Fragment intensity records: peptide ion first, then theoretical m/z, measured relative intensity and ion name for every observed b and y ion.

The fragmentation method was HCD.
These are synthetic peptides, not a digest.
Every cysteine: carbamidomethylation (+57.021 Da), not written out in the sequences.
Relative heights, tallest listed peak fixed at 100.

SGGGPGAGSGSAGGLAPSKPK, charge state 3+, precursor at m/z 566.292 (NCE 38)
145.061 16 b2
147.113 15 y1
202.082 11 b3
244.166 51 y2
259.104 9 b4
278.676 28 y5++
314.195 14 y6++
356.156 4 b5
372.261 9 y3
413.178 5 b6
459.293 12 y4
463.277 3 y10++
484.215 6 b7
556.345 100 y5
607.330 7 y14++
627.382 39 y6
642.849 4 y15++
671.360 9 y16++
719.886 18 y17++
748.397 5 y18++
797.488 8 y8
854.509 23 y9
925.547 10 y10
957.402 10 b14
1213.654 3 y14

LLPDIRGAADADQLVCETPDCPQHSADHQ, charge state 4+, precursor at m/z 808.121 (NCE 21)
147.076 1 y1
227.175 31 b2
284.135 3 y2
399.162 1 y3
454.272 1 b9++
470.199 1 y4
540.220 5 y9++
561.216 9 y14+++
594.239 10 y15+++
604.817 1 b12++
631.933 3 y16+++
646.260 19 y11++
668.846 22 b13++
674.620 2 y17+++
694.290 1 y6
696.784 17 y12++
725.388 24 b14++
736.641 1 y19+++
761.305 14 y13++
774.923 12 b15++
836.499 1 b8
841.320 75 y14++
854.938 2 b16++
890.854 49 y15++
907.536 1 b9
919.459 3 b17++
931.077 8 y25+++
947.396 12 y16++
969.983 2 b18++
1001.770 100 y27+++
1011.426 3 y17++
1039.465 1 y28+++
1079.432 1 y9
1093.600 2 b11
1104.458 1 y19++
1208.627 4 b12
1291.512 3 y11
1336.686 4 b13
1392.560 1 y12
1449.770 3 b14
1548.838 1 b15

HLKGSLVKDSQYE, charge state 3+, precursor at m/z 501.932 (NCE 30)
148.060 100 y1
251.150 29 b2
262.153 1 b5++
311.124 46 y2
318.695 5 b6++
368.229 5 b7++
379.245 3 b3
436.267 2 b4
489.790 12 b9++
523.299 3 b5
533.306 10 b10++
597.336 66 b11++
636.383 6 b6
678.867 24 b12++
735.451 20 b7
769.336 8 y6
863.546 2 b8

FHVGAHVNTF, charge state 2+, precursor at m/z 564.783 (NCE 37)
166.086 10 y1
267.134 14 y2
285.135 100 b2
325.164 24 b6++
374.698 4 b7++
381.177 1 y3
384.203 19 b3
422.719 1 y8++
431.720 8 b8++
441.224 3 b4
480.245 2 y4
482.243 3 b9++
491.249 2 y9++
512.262 17 b5
617.304 4 y5
649.320 23 b6
688.341 1 y6
745.363 4 y7
748.389 4 b7
844.431 6 y8
862.432 2 b8
981.490 1 y9

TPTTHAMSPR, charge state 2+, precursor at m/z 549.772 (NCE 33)
175.119 6 y1
199.108 23 b2
272.172 9 y2
300.155 5 b3
349.674 42 y6++
359.204 15 y3
400.198 23 y7++
450.721 31 y8++
490.244 33 y4
499.248 100 y9++
538.262 5 b5
561.281 48 y5
609.299 5 b6
698.340 60 y6
799.388 39 y7
827.372 5 b8
900.436 46 y8

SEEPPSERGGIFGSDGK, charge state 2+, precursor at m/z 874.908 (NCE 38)
147.113 24 y1
204.134 91 y2
217.082 88 b2
319.161 22 y3
346.124 12 b3
406.193 14 y4
443.177 2 b4
463.215 32 y5
605.297 2 y12++
610.283 22 y6
653.823 41 y13++
702.349 100 y14++
837.410 6 y9
993.511 8 y10
1122.554 5 y11
1139.533 3 b11
1209.586 12 y12
1306.639 47 y13
1343.623 5 b13
1403.691 34 y14
1545.682 12 b15

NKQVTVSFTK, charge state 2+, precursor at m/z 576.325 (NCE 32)
147.113 22 y1
243.145 51 b2
248.160 30 y2
341.692 1 y6++
371.204 40 b3
379.214 1 b7++
395.229 17 y3
470.272 12 b4
482.261 43 y4
519.303 33 y9++
571.320 3 b5
581.329 19 y5
670.388 4 b6
682.377 64 y6
757.420 3 b7
781.445 97 y7
904.489 2 b8
909.504 100 y8
1005.536 2 b9
1037.599 1 y9

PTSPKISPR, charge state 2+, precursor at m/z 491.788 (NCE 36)
175.119 14 y1
199.108 19 b2
272.172 7 y2
286.140 5 b3
300.695 9 y5++
349.221 39 y6++
359.204 25 y3
392.737 31 y7++
443.261 9 y8++
472.288 50 y4
600.383 28 y5
697.436 100 y6
784.468 64 y7
885.515 47 y8

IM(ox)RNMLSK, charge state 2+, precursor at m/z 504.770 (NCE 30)
147.113 100 y1
234.145 92 y2
374.710 9 y6++
448.228 13 y7++
662.311 34 b5
775.395 66 b6
862.427 43 b7

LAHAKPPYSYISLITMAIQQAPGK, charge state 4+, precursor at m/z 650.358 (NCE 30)
147.113 29 y1
185.128 21 b2
204.134 15 y2
261.163 22 b5++
301.187 100 y3
372.224 30 y4
483.264 22 b9++
500.283 20 y5
521.319 18 b5
552.643 17 b15+++
620.003 10 b17+++
628.341 69 y6
664.854 50 b12++
721.396 67 b13++
741.425 51 y7
777.938 36 b14++
812.462 58 y8
828.461 45 b15++
929.500 16 b17++
1044.551 25 y10

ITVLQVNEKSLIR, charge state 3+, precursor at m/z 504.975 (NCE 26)
215.139 19 b2
288.203 1 y2
308.711 1 y5++
314.207 2 b3
401.287 1 y3
427.292 1 b4
430.253 2 y7++
479.788 6 y8++
488.319 3 y4
543.817 19 y9++
555.350 1 b5
600.359 51 y10++
616.414 2 y5
649.893 100 y11++
700.417 70 y12++
745.457 1 y6
859.500 6 y7
958.568 6 y8
1086.627 3 y9
1199.711 1 y10

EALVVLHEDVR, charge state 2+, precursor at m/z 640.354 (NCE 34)
175.119 12 y1
201.087 50 b2
274.187 100 y2
314.171 46 b3
328.162 11 y5++
384.704 7 y6++
389.214 7 y3
413.239 20 b4
434.238 8 y7++
483.772 7 y8++
512.308 6 b5
518.257 11 y4
540.314 4 y9++
575.833 1 y10++
625.392 1 b6
655.316 46 y5
762.451 2 b7
768.400 57 y6
867.468 75 y7
891.493 1 b8
966.537 33 y8
1006.520 6 b9
1079.621 8 y9
1150.658 1 y10

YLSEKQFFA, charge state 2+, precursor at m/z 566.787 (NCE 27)
237.123 20 y2
277.155 36 b2
364.187 3 b3
384.192 2 y3
428.714 1 y7++
448.729 5 b7++
485.256 1 y8++
493.229 2 b4
512.250 3 y4
522.263 3 b8++
621.324 5 b5
640.345 9 y5
749.383 11 b6
769.388 7 y6
856.420 100 y7
896.451 39 b7
969.504 11 y8
1043.520 4 b8